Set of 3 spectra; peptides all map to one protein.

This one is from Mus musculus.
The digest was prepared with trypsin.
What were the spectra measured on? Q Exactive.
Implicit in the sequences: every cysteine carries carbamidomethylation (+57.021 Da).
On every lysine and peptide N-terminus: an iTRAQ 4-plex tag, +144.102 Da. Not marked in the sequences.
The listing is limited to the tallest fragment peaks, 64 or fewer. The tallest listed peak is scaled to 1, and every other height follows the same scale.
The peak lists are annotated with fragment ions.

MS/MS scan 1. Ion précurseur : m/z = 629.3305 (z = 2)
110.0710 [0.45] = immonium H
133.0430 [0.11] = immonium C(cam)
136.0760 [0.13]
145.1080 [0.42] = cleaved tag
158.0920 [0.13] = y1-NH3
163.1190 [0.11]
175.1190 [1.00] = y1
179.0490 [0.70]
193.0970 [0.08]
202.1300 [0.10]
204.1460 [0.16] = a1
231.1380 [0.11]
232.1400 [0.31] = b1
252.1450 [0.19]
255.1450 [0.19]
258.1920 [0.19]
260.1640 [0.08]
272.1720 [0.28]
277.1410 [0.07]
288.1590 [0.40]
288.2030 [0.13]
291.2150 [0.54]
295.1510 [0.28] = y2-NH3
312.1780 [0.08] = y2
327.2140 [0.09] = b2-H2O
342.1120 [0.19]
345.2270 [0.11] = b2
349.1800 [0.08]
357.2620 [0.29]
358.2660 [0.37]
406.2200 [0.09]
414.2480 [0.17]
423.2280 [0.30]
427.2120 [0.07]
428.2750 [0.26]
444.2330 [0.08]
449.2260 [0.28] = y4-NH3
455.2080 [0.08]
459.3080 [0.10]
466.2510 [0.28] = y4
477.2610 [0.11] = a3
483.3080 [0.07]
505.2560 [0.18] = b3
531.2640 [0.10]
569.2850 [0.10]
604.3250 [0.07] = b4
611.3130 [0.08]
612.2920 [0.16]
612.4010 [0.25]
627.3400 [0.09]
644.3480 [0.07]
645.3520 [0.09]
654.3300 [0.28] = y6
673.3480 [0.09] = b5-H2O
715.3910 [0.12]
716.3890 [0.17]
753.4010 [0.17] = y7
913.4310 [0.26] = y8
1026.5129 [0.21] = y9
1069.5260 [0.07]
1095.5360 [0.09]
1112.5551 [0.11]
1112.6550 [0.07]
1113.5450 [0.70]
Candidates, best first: {"SLCVSTPGHR": 0.99}

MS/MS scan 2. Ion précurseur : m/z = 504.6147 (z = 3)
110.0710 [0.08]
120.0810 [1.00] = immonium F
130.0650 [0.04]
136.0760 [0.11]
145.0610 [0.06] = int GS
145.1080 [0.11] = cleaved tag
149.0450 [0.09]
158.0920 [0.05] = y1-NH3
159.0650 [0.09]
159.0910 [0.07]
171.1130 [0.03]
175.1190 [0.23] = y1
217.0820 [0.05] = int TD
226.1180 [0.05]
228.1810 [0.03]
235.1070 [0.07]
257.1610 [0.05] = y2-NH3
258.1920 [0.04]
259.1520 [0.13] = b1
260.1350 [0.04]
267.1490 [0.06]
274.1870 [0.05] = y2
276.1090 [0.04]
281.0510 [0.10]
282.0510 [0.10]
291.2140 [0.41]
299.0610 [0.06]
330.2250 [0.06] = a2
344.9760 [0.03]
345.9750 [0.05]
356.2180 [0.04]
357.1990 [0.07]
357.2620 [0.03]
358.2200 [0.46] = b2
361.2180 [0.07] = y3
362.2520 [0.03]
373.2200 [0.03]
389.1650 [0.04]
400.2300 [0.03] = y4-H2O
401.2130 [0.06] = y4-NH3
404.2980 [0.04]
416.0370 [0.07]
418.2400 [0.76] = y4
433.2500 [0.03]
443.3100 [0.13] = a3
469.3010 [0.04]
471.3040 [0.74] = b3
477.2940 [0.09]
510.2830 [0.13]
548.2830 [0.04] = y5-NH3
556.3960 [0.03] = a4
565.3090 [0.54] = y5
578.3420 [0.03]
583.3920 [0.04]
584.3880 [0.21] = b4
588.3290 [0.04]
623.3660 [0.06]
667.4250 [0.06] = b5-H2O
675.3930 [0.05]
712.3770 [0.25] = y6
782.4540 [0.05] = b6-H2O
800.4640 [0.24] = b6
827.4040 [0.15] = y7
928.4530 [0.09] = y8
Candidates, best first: {"NVLITDFFGSVR": 0.99}

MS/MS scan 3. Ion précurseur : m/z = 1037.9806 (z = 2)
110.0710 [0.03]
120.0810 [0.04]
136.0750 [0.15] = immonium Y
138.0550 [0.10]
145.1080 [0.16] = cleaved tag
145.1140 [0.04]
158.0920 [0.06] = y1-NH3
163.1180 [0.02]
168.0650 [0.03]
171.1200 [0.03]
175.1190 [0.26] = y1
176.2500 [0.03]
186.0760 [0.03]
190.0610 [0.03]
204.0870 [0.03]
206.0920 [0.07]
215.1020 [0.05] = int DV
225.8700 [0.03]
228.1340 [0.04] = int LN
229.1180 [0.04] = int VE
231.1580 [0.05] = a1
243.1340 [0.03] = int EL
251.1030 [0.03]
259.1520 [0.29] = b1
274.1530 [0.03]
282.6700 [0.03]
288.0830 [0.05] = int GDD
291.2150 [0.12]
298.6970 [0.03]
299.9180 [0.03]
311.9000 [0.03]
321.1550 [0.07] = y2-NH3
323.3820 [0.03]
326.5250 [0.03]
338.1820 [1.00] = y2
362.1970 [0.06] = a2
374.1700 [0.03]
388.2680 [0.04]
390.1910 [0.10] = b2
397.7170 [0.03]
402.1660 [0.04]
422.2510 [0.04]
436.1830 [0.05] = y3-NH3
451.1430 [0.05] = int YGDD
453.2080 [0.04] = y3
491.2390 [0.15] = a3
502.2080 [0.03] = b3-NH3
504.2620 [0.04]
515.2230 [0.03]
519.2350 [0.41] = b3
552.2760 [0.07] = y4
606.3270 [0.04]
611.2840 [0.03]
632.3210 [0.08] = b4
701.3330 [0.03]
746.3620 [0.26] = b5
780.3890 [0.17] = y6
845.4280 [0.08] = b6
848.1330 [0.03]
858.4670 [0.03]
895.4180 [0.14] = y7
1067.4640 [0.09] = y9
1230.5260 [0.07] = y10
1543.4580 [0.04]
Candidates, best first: {"NMELNVYGDDVEVDYR": 0.99}

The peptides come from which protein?
GPI-anchor transamidase (Pigk, Q9CXY9).

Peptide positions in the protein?
NMELNVYGDDVEVDYR (107-122), SLCVSTPGHR (278-287), NVLITDFFGSVR (297-308).

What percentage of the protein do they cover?
They account for 38 of the protein's 395 residues (10%).